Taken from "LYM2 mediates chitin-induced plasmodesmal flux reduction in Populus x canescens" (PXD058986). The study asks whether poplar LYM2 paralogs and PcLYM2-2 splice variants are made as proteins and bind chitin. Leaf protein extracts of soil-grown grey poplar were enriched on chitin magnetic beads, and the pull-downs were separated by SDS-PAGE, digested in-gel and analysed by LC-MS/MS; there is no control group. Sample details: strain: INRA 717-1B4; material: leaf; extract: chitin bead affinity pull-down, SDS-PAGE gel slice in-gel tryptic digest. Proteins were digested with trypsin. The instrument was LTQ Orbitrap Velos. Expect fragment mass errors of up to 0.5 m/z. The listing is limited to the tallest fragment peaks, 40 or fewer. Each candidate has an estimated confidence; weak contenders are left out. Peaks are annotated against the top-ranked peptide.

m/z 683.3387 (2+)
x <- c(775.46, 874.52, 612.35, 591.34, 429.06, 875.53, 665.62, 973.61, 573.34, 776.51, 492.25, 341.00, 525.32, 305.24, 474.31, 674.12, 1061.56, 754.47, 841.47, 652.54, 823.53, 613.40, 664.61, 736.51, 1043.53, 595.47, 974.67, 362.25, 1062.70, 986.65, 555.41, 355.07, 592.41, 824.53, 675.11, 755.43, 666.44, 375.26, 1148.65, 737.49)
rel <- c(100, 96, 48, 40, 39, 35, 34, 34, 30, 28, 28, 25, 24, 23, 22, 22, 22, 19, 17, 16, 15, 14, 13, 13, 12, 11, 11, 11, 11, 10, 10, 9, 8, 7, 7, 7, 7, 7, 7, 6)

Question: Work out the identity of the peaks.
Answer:
305.24 y3
362.25 y4
375.26 b4-H2O
474.31 b5-H2O
492.25 b5
525.32 y5
573.34 b6-H2O
591.34 b6
592.41 b6 M+1
595.47 y11-H2O++ or y6-NH3
612.35 y6
613.40 y6 M+1
736.51 b7-H2O
737.49 b7-H2O M+1
754.47 b7
755.43 b7 M+1
775.46 y7
776.51 y7 M+1
823.53 b8-H2O
824.53 b8-H2O M+1
841.47 b8
874.52 y8
875.53 y8 M+1
973.61 y9
974.67 y9 M+1
1043.53 b10-H2O
1061.56 b10
1062.70 b10 M+1
1148.65 b11

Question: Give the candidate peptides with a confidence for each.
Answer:
1) GTSFVVYSYGSAK	99%

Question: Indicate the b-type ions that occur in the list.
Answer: b5, b6, b7, b8, b10 and b11.

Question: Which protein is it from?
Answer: Uncharacterized protein (D5086_024990, A0ACC4B727), residues 330 to 342; number of other genes with the same peptide: 1.

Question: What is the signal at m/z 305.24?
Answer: That peak, m/z 305.24, is y3: the last 3 residues (SAK), charge 1+.